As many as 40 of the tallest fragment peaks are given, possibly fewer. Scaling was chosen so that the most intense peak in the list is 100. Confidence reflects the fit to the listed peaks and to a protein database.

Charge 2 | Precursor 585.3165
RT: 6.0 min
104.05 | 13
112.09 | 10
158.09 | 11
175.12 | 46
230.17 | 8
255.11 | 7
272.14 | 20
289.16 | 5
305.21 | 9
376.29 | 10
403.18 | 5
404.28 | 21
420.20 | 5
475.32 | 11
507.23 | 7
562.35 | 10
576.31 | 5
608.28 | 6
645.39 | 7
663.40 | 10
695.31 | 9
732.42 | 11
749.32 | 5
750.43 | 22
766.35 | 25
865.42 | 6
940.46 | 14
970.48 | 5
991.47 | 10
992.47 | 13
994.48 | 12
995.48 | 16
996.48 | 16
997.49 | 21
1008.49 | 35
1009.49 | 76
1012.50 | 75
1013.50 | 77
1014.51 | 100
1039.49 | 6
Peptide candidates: {"[+304.2071]-VASTSMNR": "very strong"}
Modified residues: a TMTpro tag on the N-terminus
Chemical formula: C41[13C]7H85N13[15N]2O16S
Monoisotopic mass: 1168.6195 Da
Precursor error: -0.9 ppm
Matched intensity: 36%
Bonds covered: 7 of 7
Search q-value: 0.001
Protein match: Kinesin-like protein KIF15 (Kif15, Q6P9L6)
Order not fixed by the main ion series: none
Fragment assignments:
immonium M: 104.05
immonium R-NH3: 112.09
y1-NH3: 158.09
y1: 175.12
y2-NH3: 272.14
y2: 289.16
cleaved tag: 305.21
a1: 376.29
y3-NH3: 403.18
b1: 404.28
y3: 420.20
b2: 475.32
y4: 507.23
b3: 562.35
p-H2O^2+: 576.31
y5: 608.28
b4-H2O: 645.39
b4: 663.40
y6: 695.31
b5-H2O: 732.42
y7-NH3: 749.32
b5: 750.43
y7: 766.35

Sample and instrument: The sample was sourced from Mus musculus. The study profiles the proteome and phosphoproteome of murine hematopoietic progenitor cells carrying different Csnk1a1 genotypes: wild type, heterozygous floxed, Cre-excised haploinsufficient (modelling del(5q) MDS) and the E98V point mutant. All genotypes were multiplexed with TMTpro 16-plex labelling, and the pooled peptides were high-pH fractionated, with phosphopeptides enriched for the phosphoproteome. The digestion used trypsin. For these measurements the instrument was Orbitrap Exploris 480 and fragmentation was done by HCD.